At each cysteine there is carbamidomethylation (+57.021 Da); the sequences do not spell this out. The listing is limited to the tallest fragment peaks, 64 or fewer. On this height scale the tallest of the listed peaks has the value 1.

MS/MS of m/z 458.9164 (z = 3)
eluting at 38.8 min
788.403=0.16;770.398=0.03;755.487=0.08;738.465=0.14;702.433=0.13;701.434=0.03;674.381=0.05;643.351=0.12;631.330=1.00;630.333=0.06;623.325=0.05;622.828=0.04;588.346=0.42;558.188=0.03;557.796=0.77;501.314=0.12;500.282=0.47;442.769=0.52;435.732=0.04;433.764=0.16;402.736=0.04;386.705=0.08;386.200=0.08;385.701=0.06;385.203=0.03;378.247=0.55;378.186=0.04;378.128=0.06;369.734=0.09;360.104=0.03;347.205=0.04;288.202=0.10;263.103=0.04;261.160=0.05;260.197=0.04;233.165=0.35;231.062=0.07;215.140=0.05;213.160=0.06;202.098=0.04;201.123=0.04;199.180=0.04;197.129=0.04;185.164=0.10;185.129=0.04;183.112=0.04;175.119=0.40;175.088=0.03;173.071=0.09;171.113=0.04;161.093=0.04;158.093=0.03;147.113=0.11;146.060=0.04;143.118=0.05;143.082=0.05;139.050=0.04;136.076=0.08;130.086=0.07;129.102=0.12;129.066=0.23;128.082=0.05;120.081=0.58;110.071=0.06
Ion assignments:
175.119 y1
755.487 y6
378.247 y6^2
442.769 y7^2
500.282 y8^2
557.796 y9^2
631.330 y10^2
261.160 b2
158.093 y1-NH3
738.465 y6-NH3
369.734 y6-NH3^2
433.764 y7-H2O^2
233.165 a2
197.129 internal-TI-H2O
215.140 internal-TI
231.062 internal-DD
263.103 internal-FD
360.104 internal-DDE
378.128 internal-FDD
120.081 immonium F
Peptide call: IFDDEPTIIRR [0.99]
PTMs: none | Molecular formula: C61H99N17O19 | Monoisotopic mass: 1373.7303 Da | Share of listed intensity explained: 63% | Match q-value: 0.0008 | Stretches of unproven order: P6-R10

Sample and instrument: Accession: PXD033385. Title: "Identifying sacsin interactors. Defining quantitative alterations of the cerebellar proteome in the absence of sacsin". Species in the dataset: Homo sapiens and Mus musculus. Sample details: strain: C57BL/6; material: cerebellum; genotype: wild type; extract: whole tissue lysate (8 M urea); method: Orbitrap Exploris 480. Protein digestion was performed with trypsin. How were the ions fragmented? By HCD.